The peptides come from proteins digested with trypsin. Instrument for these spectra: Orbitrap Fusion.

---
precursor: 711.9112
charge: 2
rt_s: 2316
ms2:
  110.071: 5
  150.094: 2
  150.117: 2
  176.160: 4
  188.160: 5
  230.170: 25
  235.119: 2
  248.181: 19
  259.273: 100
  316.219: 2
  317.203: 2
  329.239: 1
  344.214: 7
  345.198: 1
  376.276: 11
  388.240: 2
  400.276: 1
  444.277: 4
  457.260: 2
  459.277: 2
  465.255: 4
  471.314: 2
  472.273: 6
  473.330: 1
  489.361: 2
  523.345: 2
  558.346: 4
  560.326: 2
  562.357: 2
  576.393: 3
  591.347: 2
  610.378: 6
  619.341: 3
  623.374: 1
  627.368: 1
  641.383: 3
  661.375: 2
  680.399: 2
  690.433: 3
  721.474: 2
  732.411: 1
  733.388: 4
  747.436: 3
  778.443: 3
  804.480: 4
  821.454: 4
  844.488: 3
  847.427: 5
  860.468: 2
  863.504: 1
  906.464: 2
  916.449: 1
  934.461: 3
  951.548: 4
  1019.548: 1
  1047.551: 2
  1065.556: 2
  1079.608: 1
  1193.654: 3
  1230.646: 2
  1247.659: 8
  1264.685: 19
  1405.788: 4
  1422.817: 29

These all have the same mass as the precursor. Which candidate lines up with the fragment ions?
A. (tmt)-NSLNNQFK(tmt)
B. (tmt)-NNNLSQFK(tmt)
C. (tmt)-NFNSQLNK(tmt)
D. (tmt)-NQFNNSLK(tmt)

D, sequence (tmt)-NQFNNSLK(tmt).

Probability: 0.99
Annotation:
230.170 → tag ion
316.219 → a1
344.214 → b1
376.276 → y1
444.277 → a2
472.273 → b2
489.361 → y2
576.393 → y3
591.347 → a3
619.341 → b3
690.433 → y4
733.388 → b4
804.480 → y5
847.427 → b5
906.464 → a6
916.449 → b6-H2O
934.461 → b6
951.548 → y6
1019.548 → a7
1047.551 → b7
1079.608 → y7
1422.817 → parent